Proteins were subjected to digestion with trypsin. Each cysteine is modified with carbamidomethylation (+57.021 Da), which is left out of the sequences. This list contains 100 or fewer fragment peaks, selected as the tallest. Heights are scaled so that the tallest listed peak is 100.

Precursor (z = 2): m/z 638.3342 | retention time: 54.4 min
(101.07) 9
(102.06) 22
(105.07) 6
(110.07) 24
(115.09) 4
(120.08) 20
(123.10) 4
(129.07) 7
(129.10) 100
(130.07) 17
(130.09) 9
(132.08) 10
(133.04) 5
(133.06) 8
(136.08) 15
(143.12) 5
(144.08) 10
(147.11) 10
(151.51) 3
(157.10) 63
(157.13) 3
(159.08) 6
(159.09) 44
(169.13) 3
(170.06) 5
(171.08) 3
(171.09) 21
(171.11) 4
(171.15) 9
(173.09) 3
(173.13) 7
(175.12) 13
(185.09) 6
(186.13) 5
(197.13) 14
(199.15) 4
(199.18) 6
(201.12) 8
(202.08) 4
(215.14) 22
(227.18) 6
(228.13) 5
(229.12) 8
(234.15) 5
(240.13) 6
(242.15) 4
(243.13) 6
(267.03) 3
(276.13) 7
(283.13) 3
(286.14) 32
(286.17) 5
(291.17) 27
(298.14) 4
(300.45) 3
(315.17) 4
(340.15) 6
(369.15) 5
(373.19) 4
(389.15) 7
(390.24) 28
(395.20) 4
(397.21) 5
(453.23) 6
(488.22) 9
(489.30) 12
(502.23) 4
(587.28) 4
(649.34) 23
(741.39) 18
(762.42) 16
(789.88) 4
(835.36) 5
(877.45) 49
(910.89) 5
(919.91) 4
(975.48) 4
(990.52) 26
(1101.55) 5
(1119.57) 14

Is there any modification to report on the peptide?
No, none to report.

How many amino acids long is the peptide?
12 residues long.

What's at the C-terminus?
Residue: lysine (K).

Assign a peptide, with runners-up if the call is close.
GVEIDLCVVGSK, probability 0.99

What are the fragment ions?
immonium E (102.06) | a2 (129.10) | y1-17 (130.09) | immonium C(cam) (133.04) | y1 (147.11) | b2 (157.10) | int VV-28 (171.15) | int VV (199.15) | int VE-28 (201.12) | int EI-28 (215.14) | int VE (229.12) | y2 (234.15) | int EI (243.13) | b3 (286.14) | y3 (291.17) | int LCV (373.19) | int DLC (389.15) | y4 (390.24) | int DLCV (488.22) | y5 (489.30) | int IDLC (502.23) | y6 (649.34) | y7 (762.42) | y8 (877.45) | y9 (990.52) | y10-18 (1101.55) | y10 (1119.57)

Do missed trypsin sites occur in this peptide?
Zero.

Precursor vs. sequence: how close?
By calculation the m/z is 638.3343, which means an error of -0.1 ppm.

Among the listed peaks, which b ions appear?
b2 and b3.